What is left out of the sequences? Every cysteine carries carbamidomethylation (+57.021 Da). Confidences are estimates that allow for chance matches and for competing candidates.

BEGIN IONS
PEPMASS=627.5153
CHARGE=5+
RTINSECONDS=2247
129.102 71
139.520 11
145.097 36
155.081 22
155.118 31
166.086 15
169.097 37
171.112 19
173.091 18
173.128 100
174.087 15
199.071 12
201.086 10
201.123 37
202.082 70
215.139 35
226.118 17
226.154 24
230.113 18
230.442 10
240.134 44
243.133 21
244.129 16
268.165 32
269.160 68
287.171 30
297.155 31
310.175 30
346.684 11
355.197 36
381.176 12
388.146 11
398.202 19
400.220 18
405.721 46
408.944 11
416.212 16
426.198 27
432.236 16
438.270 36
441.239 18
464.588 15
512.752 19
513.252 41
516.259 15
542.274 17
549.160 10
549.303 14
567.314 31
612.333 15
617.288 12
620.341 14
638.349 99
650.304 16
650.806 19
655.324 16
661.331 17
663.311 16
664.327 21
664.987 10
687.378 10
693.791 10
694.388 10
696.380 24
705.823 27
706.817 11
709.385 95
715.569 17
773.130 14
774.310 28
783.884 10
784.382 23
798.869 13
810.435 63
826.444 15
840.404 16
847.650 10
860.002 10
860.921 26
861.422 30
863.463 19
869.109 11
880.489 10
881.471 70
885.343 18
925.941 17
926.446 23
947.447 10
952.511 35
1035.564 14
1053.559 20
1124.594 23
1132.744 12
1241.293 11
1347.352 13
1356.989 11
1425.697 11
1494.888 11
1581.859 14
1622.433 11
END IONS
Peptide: GGSLESDGCPKEPAKTQPAVATAATAAEKYK (0.90)
Precursor error: +0.1 ppm
Taxon: Homo sapiens
Neutral mass: 3132.540 Da
Fragment assignments: 129.102 y1-18, 174.087 a3, 202.082 b3, 226.118 int ATA-18, 244.129 int ATA, 268.165 int PAV, 297.155 b4-18, 310.175 y2, 346.684 y6-17^2, 355.197 y6^2, 398.202 int TQPA, 400.220 int AAEK, 405.721 y7^2, 426.198 b5-18, 432.236 y13^3, 438.270 y3, 441.239 y8^2, 464.588 y14^3, 549.303 y4-18, 567.314 y4, 612.333 y12^2, 620.341 y5-18, 638.349 y5, 687.378 y14-18^2, 696.380 y14^2, 709.385 y6, 798.869 b16-18^2, 810.435 y7, 863.463 y8-18, 881.471 y8, 952.511 y9, 1053.559 y10, 1124.594 y11

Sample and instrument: Organism(s): Homo sapiens. Protease used: trypsin. Frag. method: HCD.